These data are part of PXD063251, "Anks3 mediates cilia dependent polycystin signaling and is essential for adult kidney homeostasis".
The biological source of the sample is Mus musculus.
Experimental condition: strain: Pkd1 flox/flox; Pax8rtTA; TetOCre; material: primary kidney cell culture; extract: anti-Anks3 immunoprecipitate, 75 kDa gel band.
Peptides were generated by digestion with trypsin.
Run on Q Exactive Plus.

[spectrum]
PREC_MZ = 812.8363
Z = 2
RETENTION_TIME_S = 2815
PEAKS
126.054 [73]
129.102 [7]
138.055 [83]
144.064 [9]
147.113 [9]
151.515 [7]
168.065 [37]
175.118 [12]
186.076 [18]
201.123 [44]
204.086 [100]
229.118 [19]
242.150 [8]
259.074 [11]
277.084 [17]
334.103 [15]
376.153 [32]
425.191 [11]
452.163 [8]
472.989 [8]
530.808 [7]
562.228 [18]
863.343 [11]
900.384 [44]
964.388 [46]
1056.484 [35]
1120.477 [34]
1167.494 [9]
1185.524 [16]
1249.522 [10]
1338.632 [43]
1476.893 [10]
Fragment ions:
y1 +K: 147.113
y3 +MM(+15.99): 425.191
y7: 863.343
y8 +T: 964.388
y10 +GV: 1120.477
y11 +E: 1249.522
b2 +DI: 229.118
b3 +M(+15.99): 376.153
b5 +EG: 562.228
y1-18: 129.102
y8-64: 900.384
y10-64: 1056.484
y11-64: 1185.524
a2: 201.123
Peptide matches:
1. DIM(+15.99)EGVTADDHMM(+15.99)K - tentative, 50%
2. DIM(+15.99)EGVTADDHM(+15.99)MK - tentative, 45%
Same sequence; the site is what is uncertain.
Observed mass: 1623.658 Da